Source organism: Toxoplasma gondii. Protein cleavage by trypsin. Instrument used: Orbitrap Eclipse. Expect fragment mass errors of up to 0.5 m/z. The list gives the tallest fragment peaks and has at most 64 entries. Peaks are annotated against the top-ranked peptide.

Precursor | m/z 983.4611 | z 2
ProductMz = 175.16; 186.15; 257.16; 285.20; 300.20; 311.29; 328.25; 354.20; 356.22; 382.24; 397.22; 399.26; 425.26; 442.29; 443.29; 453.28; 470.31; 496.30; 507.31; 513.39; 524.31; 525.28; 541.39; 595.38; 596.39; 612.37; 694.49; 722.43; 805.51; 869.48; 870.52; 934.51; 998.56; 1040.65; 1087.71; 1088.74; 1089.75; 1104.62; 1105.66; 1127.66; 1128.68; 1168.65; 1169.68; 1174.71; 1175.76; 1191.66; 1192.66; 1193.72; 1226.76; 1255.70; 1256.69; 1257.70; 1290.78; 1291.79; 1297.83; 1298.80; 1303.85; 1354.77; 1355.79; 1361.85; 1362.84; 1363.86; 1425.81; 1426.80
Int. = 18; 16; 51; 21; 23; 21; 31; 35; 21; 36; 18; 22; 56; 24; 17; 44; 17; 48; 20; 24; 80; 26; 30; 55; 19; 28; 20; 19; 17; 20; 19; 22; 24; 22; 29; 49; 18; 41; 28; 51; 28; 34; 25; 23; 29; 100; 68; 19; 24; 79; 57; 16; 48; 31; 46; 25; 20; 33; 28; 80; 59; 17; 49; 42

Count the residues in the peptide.
The peptide is 20 residues long.

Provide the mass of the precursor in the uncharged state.
1964.908 Da, i.e. (m/z − 1.00728) × 2.

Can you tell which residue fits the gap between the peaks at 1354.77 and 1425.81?
A residue mass of 71.04, that of alanine (A), matches the observed gap of 71.04.

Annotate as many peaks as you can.
b7-NH3 at 524.31 | y11 at 1255.70 | y11 iso1 at 1256.69 | b6-NH3 at 425.26 | b8-NH3 at 595.38 | b3 at 257.16 | y13 at 1425.81 | y13 iso1 at 1426.80 | y10 at 1168.65 | y12 at 1354.77 | b4 at 328.25 | b7 at 541.39 | b8 at 612.37 | y12 iso1 at 1355.79 | b7-NH3 iso1 at 525.28 | y10 iso1 at 1169.68 | b6 at 442.29 | a7 at 513.39 | y8 at 998.56 | b14-H2O at 1226.76 | a4 at 300.20 | b4-NH3 at 311.29 | b9-NH3 at 694.49 | y7 at 869.48 | y4 at 507.31 | b8-NH3 iso1 at 596.39 | y6 at 722.43 | y1 at 175.16

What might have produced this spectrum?
#1 AANAGGVAVSGLEM[Oxidation]SQNAM[Oxidation]R: very high, 99%

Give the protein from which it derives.
glutamate dehydrogenase (NADP(+)) (TGME49_293180, A0A125YZM4), residues 500 to 519.

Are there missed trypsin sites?
None were missed.